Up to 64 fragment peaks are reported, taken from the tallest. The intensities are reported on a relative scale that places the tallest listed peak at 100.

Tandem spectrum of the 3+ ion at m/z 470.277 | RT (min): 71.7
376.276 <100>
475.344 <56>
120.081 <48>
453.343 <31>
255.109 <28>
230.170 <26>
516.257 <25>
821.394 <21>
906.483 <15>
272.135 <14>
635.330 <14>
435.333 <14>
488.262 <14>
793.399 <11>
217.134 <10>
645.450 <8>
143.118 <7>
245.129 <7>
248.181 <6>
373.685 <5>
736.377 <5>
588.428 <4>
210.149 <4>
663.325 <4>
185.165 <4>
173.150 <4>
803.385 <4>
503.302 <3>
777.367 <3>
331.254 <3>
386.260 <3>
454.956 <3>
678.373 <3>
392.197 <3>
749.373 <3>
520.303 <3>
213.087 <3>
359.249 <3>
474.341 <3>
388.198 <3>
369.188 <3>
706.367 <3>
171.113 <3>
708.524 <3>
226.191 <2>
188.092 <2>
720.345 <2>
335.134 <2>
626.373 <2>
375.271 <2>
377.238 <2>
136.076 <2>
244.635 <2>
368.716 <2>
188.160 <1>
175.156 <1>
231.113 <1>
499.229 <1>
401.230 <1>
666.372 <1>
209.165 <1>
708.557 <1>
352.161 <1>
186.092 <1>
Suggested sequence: DRPFFTGLVK(+229.16)
Est. probability: 0.99
Other possibilities: none found
Theoretical neutral mass: 1407.8077 Da; Backbone bonds with an ion: 8 of 9; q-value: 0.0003
Peak annotations:
m/z 120.081: imm. F
m/z 143.118: int GL-CO
m/z 171.113: int GL
m/z 217.134: int PF-CO
m/z 230.170: tag ion
m/z 245.129: int PF
m/z 255.109: b2-NH3
m/z 272.135: b2
m/z 352.161: b3-NH3
m/z 359.249: y1-NH3
m/z 369.188: b3
m/z 373.685: b6-H2O++
m/z 376.276: y1
m/z 392.197: int PFF
m/z 401.230: int RPF
m/z 475.344: y2
m/z 488.262: a4
m/z 499.229: b4-NH3
m/z 516.257: b4
m/z 588.428: y3
m/z 635.330: a5
m/z 645.450: y4
m/z 663.325: b5
m/z 793.399: a7
m/z 803.385: b7-H2O
m/z 821.394: b7

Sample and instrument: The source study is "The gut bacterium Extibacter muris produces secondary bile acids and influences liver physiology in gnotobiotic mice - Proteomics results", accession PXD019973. Sample organism: Mus musculus. Sample conditions: material: liver. The protease here was trypsin. The measurements were made on Q Exactive HF.